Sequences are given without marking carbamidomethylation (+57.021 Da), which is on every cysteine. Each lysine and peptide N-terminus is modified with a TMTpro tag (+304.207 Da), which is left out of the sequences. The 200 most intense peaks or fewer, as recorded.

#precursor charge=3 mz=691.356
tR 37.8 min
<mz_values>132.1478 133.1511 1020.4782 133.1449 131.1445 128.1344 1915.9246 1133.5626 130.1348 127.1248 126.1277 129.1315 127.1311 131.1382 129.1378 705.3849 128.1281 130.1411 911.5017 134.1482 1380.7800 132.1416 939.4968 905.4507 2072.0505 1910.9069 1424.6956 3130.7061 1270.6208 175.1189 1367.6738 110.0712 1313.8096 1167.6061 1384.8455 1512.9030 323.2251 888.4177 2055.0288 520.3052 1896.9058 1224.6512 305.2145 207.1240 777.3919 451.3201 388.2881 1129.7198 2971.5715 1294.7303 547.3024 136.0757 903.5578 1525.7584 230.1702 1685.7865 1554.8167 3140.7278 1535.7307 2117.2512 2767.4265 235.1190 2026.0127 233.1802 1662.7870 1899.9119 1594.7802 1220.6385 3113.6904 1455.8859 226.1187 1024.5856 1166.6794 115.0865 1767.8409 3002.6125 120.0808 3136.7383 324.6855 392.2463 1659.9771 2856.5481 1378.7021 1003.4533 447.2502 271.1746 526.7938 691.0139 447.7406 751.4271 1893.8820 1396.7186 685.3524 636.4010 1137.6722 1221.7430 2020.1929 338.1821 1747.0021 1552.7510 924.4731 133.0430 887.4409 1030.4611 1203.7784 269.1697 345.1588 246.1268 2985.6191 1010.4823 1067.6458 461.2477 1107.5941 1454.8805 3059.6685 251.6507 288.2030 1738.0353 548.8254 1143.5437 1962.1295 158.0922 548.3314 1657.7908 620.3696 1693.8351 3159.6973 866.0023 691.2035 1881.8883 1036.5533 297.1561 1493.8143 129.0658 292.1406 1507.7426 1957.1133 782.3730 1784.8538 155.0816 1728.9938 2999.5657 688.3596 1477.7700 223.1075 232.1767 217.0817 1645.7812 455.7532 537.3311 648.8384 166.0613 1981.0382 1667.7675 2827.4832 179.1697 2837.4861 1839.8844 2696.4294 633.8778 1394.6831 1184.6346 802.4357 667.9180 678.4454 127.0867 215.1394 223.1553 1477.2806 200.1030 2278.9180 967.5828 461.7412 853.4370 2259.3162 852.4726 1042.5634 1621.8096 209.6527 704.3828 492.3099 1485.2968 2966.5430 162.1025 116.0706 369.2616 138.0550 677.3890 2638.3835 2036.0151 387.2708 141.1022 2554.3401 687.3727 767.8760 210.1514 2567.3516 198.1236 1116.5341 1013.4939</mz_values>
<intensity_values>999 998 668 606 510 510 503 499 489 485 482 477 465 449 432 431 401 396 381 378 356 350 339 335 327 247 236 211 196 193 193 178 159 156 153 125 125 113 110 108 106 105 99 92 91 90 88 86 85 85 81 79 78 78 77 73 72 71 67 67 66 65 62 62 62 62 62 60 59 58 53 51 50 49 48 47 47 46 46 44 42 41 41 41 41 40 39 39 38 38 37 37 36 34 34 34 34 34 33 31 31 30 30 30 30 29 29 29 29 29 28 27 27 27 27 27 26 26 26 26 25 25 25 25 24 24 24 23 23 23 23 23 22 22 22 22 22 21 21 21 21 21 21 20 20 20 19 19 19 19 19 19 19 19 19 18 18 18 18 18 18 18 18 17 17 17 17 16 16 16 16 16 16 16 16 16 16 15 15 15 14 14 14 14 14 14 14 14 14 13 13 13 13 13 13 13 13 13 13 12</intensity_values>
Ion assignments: 175.1189: y(1) +R, 288.2030: y(2) +I, 387.2708: y(3) +V, 547.3024: y(4) +C, 777.3919: y(6) +TE, 905.4507: y(7) +Q, 1020.4782: y(8) +D, 1133.5626: y(9) +I, 1270.6208: y(10) +H, 1367.6738: y(11) +P, 1424.6956: y(12) +G, 1552.7510: y(13) +Q, 392.2463: b(1) +S, 520.3052: b(2) +Q, 705.3849: b(4) +QG, 802.4357: b(5) +P, 939.4968: b(6) +H, 526.7938: b(7)²⁺ +I, 1167.6061: b(8) +D, 1396.7186: b(10) +QT, 1525.7584: b(11) +E, 1685.7865: b(12) +C, 1784.8538: b(13) +V, 158.0922: y(1)-NH3, 271.1746: y(2)-NH3, 369.2616: y(3)-H2O, 887.4409: y(7)-H2O, 888.4177: y(7)-NH3, 1003.4533: y(8)-NH3, 1116.5341: y(9)-NH3, 1535.7307: y(13)-NH3, 767.8760: y(13)-H2O²⁺, 1662.7870: y(14)-H2O, 687.3727: b(4)-H2O, 688.3596: b(4)-NH3, 461.2477: b(6)-H2O²⁺, 461.7412: b(6)-NH3²⁺, 1378.7021: b(10)-H2O, 1507.7426: b(11)-H2O, 1667.7675: b(12)-H2O, 1767.8409: b(13)-NH3, 492.3099: a(2), 620.3696: a(3), 677.3890: a(4), 911.5017: a(6), 1657.7908: a(12), 685.3524: parent-H2O³⁺, 2072.0505: parent, 127.0867: int(GP-CO), 155.0816: int(GP), 207.1240: int(PH-CO), 235.1190: int(PH), 292.1406: int(GPH), 110.0712: imm(H), 133.0430: imm(C(cam)), 305.2145: intact tag, 126.1277: tag reporter, 127.1248: tag reporter, 127.1311: tag reporter, 128.1281: tag reporter, 128.1344: tag reporter, 129.1315: tag reporter, 129.1378: tag reporter, 130.1348: tag reporter, 130.1411: tag reporter, 131.1382: tag reporter, 131.1445: tag reporter, 132.1416: tag reporter, 132.1478: tag reporter, 133.1449: tag reporter, 133.1511: tag reporter, 134.1482: tag reporter
Suggested sequence: SQQGPHIDQTECVIR [confident, 99%]
Mods: only the fixed ones; Chemical formula: C80[13C]7H143N25[15N]2O29S; Calculated mass: 2071.0441 Da; Cleavages seen: 14 of 14; Protein match: Alpha-N-acetylgalactosaminide alpha-2,6-sialyltransferase 5 (St6galnac5, A0A9K3Y7N2); Position in protein: 111-125; Precursor neutral mass: 2071.046 Da; Residues whose order the peaks leave open: none

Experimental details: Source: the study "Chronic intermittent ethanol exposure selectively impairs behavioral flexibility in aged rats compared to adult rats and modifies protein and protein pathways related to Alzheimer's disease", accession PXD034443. The sample was sourced from Rattus norvegicus. Sample conditions: material: hippocampus; time: young adult (8 weeks old at start); tmt mix: ethanol gavage and water gavage rats; fraction: 13. Proteolysis was carried out with trypsin. The experiment used Q Exactive HF as its mass spectrometer.